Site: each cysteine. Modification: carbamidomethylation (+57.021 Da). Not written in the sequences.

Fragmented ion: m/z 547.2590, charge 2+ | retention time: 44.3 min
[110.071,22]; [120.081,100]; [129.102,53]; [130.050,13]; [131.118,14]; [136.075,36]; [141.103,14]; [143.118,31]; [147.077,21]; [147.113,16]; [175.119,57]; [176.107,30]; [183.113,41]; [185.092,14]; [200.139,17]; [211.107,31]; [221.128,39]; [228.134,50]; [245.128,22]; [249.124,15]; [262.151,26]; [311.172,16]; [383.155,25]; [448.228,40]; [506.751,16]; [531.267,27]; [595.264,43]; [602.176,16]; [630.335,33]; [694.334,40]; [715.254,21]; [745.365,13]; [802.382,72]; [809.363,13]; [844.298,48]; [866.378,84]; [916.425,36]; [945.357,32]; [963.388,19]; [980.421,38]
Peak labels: [(175.119, "y1"), (262.151, "y2"), (448.228, "y3"), (595.264, "y4"), (694.334, "y5"), (809.363, "y6"), (866.378, "y7"), (980.421, "y8"), (228.134, "b2"), (245.128, "y2-NH3"), (531.267, "y4-CH4SO"), (630.335, "y5-CH4SO"), (745.365, "y6-CH4SO"), (802.382, "y7-CH4SO"), (916.425, "y8-CH4SO"), (963.388, "y8-NH3"), (211.107, "b2-NH3"), (383.155, "b4-NH3"), (200.139, "a2")]
Sequence: LNGDVM(ox)WSR, almost certain
Monoisotopic mass: 1092.5022 Da
Error: +1.1 ppm
Matched intensity: 53%
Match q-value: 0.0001
Measured neutral mass: 1092.503 Da

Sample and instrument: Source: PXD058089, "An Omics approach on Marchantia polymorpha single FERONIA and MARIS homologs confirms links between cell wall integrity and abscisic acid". Sample: Marchantia polymorpha. Experimental condition: run type: fraction series; material: thallus with rhizoids; pooled conditions: Tak-1, Tak-2, Mpfer-1, Mpmri-1; extract: strong cation exchange fractionation; fraction: SCX fraction 7. Digestion protease: trypsin. Acquisition: HCD on Q Exactive Plus.